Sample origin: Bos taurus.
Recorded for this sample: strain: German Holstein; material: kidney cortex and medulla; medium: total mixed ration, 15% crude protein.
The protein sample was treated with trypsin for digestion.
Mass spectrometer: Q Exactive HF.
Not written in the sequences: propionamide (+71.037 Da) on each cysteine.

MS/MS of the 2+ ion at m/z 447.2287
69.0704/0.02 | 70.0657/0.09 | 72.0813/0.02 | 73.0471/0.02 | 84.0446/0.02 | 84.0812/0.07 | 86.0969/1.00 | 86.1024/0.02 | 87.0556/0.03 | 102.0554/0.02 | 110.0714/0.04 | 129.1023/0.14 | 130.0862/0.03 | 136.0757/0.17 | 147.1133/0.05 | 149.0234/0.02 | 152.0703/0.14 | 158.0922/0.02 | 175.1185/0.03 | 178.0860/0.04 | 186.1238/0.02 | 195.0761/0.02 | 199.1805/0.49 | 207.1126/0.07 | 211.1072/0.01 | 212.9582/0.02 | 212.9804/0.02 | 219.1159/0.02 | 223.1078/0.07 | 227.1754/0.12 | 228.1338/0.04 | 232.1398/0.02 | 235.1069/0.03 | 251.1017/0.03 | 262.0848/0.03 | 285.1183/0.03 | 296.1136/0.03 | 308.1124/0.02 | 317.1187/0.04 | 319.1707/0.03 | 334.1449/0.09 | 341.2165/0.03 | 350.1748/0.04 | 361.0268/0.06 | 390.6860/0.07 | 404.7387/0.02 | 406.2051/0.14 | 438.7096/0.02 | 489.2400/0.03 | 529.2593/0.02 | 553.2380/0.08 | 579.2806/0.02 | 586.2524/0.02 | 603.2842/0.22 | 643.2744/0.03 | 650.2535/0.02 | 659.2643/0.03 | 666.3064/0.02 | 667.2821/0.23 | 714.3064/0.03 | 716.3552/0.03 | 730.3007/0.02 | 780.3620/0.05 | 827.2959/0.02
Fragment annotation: 86.0969 (imm L/I); 199.1805 (a2); 667.2821 (y6); 603.2842 (y6-CH4SO); 406.2051 (y4); 227.1754 (b2); 334.1449 (y6^2+); 553.2380 (y5); 390.6860 (y7^2+); 780.3620 (y7); 228.1338 (internal LN); 175.1185 (y1); 319.1707 (y3); 489.2400 (y5-CH4SO); 262.0848 (internal NM(ox)); 87.0556 (imm N); 341.2165 (b3); 438.7096 (precursor-NH3^2+); 232.1398 (y2); 650.2535 (y6-NH3); 158.0922 (y1-NH3)
Possible peptides:
1) ILNM(ox)SSGR 99%
Molecular formula: C35H64N12O13S; Calculated monoisotopic mass: 892.4437 Da; Error: -0.9 ppm; Share of listed intensity explained: 63%; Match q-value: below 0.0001; Protein match: 3-hydroxyisobutyrate dehydrogenase, mitochondrial (HIBADH, Q2HJD7); Position in protein: 243-250; Taxon: Bos taurus; Measured neutral mass: 892.443 Da